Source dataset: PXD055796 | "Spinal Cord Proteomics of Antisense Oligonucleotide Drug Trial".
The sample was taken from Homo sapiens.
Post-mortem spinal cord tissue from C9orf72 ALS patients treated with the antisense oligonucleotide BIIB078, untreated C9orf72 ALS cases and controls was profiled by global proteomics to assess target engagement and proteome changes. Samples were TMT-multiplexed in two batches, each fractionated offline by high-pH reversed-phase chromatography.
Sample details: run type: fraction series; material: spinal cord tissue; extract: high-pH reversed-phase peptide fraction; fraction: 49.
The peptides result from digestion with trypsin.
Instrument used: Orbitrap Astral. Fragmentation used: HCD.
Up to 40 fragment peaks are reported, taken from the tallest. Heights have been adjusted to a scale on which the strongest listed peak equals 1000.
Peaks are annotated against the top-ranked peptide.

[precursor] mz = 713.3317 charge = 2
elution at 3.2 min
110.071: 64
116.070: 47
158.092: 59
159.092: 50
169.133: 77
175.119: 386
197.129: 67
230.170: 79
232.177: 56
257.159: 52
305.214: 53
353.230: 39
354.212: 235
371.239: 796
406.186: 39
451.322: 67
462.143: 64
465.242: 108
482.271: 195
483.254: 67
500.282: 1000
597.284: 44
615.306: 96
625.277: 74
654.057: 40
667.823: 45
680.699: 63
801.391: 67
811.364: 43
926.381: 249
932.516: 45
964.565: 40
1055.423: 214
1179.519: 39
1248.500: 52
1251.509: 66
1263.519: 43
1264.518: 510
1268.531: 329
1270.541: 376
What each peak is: y1 +R (175.119); y3 +PV (371.239); y4 +E (500.282); y5 +D (615.306); y6 +W (801.391); b1 +(+304.21)-C(+57.02) (465.242); b2 +C(+57.02) (625.277); b3 +W (811.364); b4 +D (926.381); b5 +E (1055.423); y1-NH3 (158.092); y2-NH3 (257.159); y3-H2O (353.230); y3-NH3 (354.212); y4-H2O (482.271); y4-NH3 (483.254); a2 (597.284); PV-CO internal (169.133); PV internal (197.129); C(+57.02)WD internal (462.143); imm. W (159.092); tag ion (305.214)
Peptide call: (+304.21)-C(+57.02)C(+57.02)WDEPVR
Confidence: confident
Alternatives: none found
Mods: a TMTpro tag on the N-terminus, carbamidomethylation on C1 and carbamidomethylation on C2 | Formula: C54[13C]7H93N15[15N]2O18S2 | Theoretical neutral mass: 1424.6501 Da | Bond coverage: 6 of 7 | Residues the ladder does not order: P6-V7